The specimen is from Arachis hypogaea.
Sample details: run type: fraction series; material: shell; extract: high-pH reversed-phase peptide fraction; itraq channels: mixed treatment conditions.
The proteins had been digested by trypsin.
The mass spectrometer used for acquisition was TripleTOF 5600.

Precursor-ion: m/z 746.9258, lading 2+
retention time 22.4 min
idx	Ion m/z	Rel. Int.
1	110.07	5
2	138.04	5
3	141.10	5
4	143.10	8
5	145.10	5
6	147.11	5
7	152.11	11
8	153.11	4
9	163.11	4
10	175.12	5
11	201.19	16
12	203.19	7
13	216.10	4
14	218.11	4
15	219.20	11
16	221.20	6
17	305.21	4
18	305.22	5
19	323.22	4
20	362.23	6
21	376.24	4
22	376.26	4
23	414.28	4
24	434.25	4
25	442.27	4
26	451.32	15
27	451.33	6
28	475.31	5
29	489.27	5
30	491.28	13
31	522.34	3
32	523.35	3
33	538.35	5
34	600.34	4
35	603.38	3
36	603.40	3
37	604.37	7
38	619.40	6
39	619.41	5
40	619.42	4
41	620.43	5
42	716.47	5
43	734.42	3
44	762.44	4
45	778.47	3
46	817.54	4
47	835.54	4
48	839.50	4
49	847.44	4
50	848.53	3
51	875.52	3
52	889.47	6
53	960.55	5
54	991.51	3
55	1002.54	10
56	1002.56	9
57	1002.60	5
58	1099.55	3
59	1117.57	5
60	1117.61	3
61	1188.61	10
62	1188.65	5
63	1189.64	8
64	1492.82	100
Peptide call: (itraq8)-ADLSAIESQVR
Estimated probability: 90%
Next best: nothing close
Modifications: an iTRAQ 8-plex tag on the N-terminus
Mass error: +11.4 ppm
Matched intensity: 14%
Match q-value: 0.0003
Fragment ions:
175.12: y1
376.24: b1
489.27: y4
491.28: b2
604.37: b3
762.44: b5
875.52: b6
889.47: y8
1002.56: y9
1117.57: y10